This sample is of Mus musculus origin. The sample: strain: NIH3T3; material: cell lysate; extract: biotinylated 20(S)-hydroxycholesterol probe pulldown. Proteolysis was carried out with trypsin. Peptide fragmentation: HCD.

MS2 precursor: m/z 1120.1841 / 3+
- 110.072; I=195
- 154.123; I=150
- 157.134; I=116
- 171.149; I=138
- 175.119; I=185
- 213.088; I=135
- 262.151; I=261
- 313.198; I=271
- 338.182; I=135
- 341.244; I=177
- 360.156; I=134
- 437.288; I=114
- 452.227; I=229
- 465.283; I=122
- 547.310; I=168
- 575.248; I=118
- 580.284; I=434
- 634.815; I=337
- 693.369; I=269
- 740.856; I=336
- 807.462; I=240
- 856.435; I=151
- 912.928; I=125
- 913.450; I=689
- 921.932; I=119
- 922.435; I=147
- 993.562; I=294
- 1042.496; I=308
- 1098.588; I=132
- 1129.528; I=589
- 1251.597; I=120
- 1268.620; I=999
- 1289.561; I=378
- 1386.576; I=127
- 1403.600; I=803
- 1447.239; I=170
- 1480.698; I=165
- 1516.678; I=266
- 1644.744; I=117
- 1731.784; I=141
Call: (carb)-LRPHFLSVC(cam)DPDFSQINC(cam)SEGYIQNYR
Est. probability: 0.85
Modified residues: carbamylation on the N-terminus, carbamidomethylation on C9 and carbamidomethylation on C18
Formula: C146H216N42O46S2
Calculated mass: 3357.5295 Da
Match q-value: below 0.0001
From protein: Phospholipid phosphatase 3 (Plpp3, Q99JY8)
Residues: 155-181
Organism: Mus musculus
Order not fixed by the main ion series: L1-R2, P3-H4, F5-L6, S7-V8, C9-D10, P11-D12
Peak assignments: b10+ = 1268.620, y11+ = 1403.600, y7+ = 913.450, y9+ = 1129.528, y4+ = 580.284, y10+ = 1289.561, b10++ = 634.815, b12++ = 740.856, y8+ = 1042.496, b8+ = 993.562, b2+ = 313.198, y5+ = 693.369, y12+ = 1516.678, b6+ = 807.462, y3+ = 452.227, Imm-H = 110.072, y1+ = 175.119, b4+ = 547.310, b12+ = 1480.698, y6+ = 856.435, b15++ isotope = 922.435, y14+ = 1731.784, int(DP) = 213.088, y2+ = 338.182, int(PDF) = 360.156, y11-NH3+ = 1386.576, b15-H2O++ = 912.928, b10-NH3+ = 1251.597, b15++ = 921.932, int(PDFSQ) = 575.248, y13+ = 1644.744